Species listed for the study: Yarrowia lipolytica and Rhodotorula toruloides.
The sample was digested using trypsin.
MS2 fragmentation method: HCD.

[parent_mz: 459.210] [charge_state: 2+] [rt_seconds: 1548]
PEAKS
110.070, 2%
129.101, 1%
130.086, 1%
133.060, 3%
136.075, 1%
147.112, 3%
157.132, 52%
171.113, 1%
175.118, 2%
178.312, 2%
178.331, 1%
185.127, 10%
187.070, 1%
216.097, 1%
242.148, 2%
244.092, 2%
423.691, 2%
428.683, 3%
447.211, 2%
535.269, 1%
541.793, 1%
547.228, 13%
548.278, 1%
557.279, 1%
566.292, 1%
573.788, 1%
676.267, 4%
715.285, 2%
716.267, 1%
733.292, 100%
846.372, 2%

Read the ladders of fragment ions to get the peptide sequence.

The 2+ precursor ion, m/z 459.210, has neutral mass 916.405 Da.

From the C-terminus, the y series, with water plus one proton (19.018) as its origin:
y1 175.118: +156.100 = R
y ion 547.228: +372.110 = a stretch of undetermined residues
y ion 676.267: +129.039 = E
y ion 733.292: +57.025 = G
y ion 846.372: +113.080 = L/I
Difference between MH+ and the last y ion: 71.04 = A

The b-ion series, read from the N-terminus, with a start of 1.007 (one proton):
b2 185.127: +184.120 = tentatively A + L/I, order unknown
b3 242.148: +57.021 = G

Sequence with mass gaps: ALGE<372.110>R. L = Leu or Ile.

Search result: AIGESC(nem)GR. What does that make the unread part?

SC(nem)G weighs 372.110, for the gap of 372.110.
The peptide's calculated mass is 916.407 Da.

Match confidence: 99%
Marked peaks:
mz,ion
175.118,y(1) +R
547.228,y(4) +SC(nem)G
676.267,y(5) +E
733.292,y(6) +G
846.372,y(7) +I
423.691,y(7)^2
185.127,b(2) +AI
242.148,b(3) +G
715.285,y(6)-18
716.267,y(6)-17
157.132,a(2)
171.113,internal IG
187.070,internal GE